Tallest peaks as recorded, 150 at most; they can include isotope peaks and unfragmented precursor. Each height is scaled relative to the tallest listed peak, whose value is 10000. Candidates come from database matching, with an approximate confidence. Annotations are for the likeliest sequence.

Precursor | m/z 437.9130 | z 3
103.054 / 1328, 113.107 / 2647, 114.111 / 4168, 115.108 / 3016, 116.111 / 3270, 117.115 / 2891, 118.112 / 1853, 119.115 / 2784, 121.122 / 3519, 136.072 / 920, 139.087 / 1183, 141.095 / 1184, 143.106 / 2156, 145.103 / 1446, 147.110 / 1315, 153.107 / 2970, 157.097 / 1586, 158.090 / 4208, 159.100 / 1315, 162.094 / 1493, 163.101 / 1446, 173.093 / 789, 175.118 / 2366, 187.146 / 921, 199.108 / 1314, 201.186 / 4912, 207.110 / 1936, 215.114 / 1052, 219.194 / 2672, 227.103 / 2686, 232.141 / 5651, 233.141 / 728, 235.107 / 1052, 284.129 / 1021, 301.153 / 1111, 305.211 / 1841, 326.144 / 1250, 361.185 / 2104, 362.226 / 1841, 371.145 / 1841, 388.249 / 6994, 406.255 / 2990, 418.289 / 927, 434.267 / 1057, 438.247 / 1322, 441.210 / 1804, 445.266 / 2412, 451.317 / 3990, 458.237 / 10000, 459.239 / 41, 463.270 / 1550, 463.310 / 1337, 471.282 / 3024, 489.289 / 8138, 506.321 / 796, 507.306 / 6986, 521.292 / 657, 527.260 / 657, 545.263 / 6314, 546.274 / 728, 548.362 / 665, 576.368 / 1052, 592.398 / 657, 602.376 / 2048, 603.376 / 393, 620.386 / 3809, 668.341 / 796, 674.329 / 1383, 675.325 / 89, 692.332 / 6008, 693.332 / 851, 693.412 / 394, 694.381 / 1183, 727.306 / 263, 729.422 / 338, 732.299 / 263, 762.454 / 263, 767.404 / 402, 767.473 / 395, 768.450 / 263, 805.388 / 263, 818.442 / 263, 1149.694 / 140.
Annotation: 175.118 = y1; 232.141 = y2; 361.185 = y3; 458.237 = y4; 545.263 = y5; 692.332 = y6; 406.255 = b1; 507.306 = b2; 620.386 = b3; 767.473 = b4; 158.090 = y1-17; 215.114 = y2-17; 441.210 = y4-17; 527.260 = y5-18; 674.329 = y6-18; 489.289 = b2-18; 602.376 = b3-18; 592.398 = a3; 199.108 = PE-28 internal; 207.110 = FS-28 internal; 227.103 = PE internal; 235.107 = FS internal; 305.211 = tag ion; 113.107 = reporter; 114.111 = reporter; 115.108 = reporter; 116.111 = reporter; 117.115 = reporter; 118.112 = reporter; 119.115 = reporter; 121.122 = reporter; 459.239 = y4 13C; 603.376 = b3-18 13C; 693.332 = y6 13C
Sequences that fit:
1) (itraq8)-TTIFSPEGR, 99%
Chemical formula: C51[13C]7H94N15[15N]O18
Calculated mass: 1310.7137 Da
Mass error: +2.6 ppm
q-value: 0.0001
From protein: Proteasome subunit alpha type-4 (PSMA4, P25789)
Organism: Homo sapiens
Neutral mass: 1310.717 Da
Stretches of unproven order: none

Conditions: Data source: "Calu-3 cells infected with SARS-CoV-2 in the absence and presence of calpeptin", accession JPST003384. Derived from Homo sapiens. Sample conditions: strain: Calu-3; material: cells. Digested with trypsin. Measured on TripleTOF 5600.